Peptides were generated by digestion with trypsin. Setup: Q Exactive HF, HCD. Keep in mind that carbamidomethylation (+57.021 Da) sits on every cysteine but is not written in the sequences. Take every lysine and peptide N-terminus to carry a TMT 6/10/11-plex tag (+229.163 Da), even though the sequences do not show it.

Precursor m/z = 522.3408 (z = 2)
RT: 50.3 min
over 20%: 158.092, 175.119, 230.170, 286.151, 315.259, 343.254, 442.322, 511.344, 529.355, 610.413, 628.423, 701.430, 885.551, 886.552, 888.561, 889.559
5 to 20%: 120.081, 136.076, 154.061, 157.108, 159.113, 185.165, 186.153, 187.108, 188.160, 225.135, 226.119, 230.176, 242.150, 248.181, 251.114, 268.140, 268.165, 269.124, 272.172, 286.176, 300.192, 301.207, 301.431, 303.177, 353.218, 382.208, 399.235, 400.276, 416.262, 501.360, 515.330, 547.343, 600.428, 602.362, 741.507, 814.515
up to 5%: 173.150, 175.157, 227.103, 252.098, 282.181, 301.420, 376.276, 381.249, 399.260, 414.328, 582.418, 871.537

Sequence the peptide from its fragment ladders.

The precursor m/z of 522.3408 at charge 2+ translates to a neutral mass of 1042.667 Da.

y ions, from the C-terminus, starting at water plus a proton (19.018):
y1 175.119: +156.101 = R
y2 303.177: +128.058 = Q
y3 416.262: +113.085 = L/I
y4 515.330: +99.068 = V
y5 602.362: +87.032 = S
y6 701.430: +99.068 = V
What is left from the last y ion to MH+: 342.24 = L/I with the terminal +229.16

From the N-terminus, the b series, with one proton (1.007) as its origin:
b1 343.254: +342.247 = L/I with the terminal +229.16
b2 442.322: +99.068 = V
b3 529.355: +87.033 = S
b4 628.423: +99.068 = V
b5 741.507: +113.084 = L/I
How far from the last b ion to MH+ minus water? 284.16 = a gap that fits Q + R (order open)

LVSVLQR is the matched peptide, and its calculated mass is 1042.670 Da. Caveat: nothing in these steps tells L from I.

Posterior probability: 99%
Assigned peaks:
y1-H2O+: 157.108
y1-NH3+: 158.092
internal VS-CO: 159.113
y1+: 175.119
internal VS: 187.108
whole tag: 230.170
internal LQ: 242.150
internal VSV-H2O: 268.165
internal SVL-H2O: 282.181
y2-NH3+: 286.151
internal VSV: 286.176
internal SVL: 300.192
y2+: 303.177
a1+: 315.259
b1+: 343.254
y3-NH3+: 399.235
internal VSVL: 399.260
a2+: 414.328
y3+: 416.262
b2+: 442.322
a3+: 501.360
b3-H2O+: 511.344
y4+: 515.330
b3+: 529.355
a4+: 600.428
y5+: 602.362
b4-H2O+: 610.413
b4+: 628.423
y6+: 701.430
b5+: 741.507